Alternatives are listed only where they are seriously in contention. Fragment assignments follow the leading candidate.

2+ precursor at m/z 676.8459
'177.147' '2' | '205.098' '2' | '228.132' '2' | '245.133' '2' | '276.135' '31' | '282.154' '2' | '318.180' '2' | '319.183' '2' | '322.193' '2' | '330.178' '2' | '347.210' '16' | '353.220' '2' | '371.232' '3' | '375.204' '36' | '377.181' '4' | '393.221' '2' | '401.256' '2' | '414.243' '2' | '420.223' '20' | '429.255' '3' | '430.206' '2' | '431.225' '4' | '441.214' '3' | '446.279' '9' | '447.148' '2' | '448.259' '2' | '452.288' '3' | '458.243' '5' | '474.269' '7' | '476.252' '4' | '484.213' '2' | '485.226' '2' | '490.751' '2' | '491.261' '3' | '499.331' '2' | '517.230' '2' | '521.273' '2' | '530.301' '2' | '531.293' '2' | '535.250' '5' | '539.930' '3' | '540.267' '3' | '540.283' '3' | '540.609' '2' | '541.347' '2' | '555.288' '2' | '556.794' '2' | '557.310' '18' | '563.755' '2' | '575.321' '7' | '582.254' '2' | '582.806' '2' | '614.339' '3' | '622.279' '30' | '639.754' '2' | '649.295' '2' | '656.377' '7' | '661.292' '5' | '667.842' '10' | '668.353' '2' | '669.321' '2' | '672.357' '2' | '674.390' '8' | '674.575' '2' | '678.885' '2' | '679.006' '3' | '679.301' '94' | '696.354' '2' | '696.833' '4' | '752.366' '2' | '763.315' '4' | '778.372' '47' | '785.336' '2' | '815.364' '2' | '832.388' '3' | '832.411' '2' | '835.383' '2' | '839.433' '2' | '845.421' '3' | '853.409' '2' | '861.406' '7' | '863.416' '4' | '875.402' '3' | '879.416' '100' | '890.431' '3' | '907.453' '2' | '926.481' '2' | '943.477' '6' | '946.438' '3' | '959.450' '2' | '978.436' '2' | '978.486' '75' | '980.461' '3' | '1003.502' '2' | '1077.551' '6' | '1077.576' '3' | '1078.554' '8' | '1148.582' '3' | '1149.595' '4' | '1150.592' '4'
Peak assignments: 420.223 y4, 535.250 y5, 622.279 y6, 679.301 y7, 778.372 y8, 879.416 y9, 978.486 y10, 1077.551 y11, 1148.582 y12, 205.098 b2, 276.135 b3, 375.204 b4, 474.269 b5, 575.321 b6, 674.390 b7, 517.230 y5-H2O, 661.292 y7-H2O, 861.406 y9-H2O, 557.310 b6-H2O, 656.377 b7-H2O, 347.210 a4, 446.279 a5, 667.842 precursor-H2O²⁺, 318.180 internal FAV, 371.232 internal AVVT, 1078.554 y11 isotope, 1149.595 y12 isotope, 1150.592 y12 2nd isotope
Possible identities:
1. GFAVVTVGSDASSR (confidence 99%)
Monoisotopic mass: 1351.6732 Da; Precursor mass error: +3.0 ppm; Intensity explained: 76%; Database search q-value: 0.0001; Neutral mass: 1351.677 Da; Residues the ladder does not order: G1-F2, A11-R14

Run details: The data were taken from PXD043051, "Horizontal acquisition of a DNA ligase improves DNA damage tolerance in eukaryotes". The biological material was derived from Adineta vaga. Sample details: material: whole animal soluble protein extract. Digestion was done with trypsin. Data acquired on timsTOF Pro.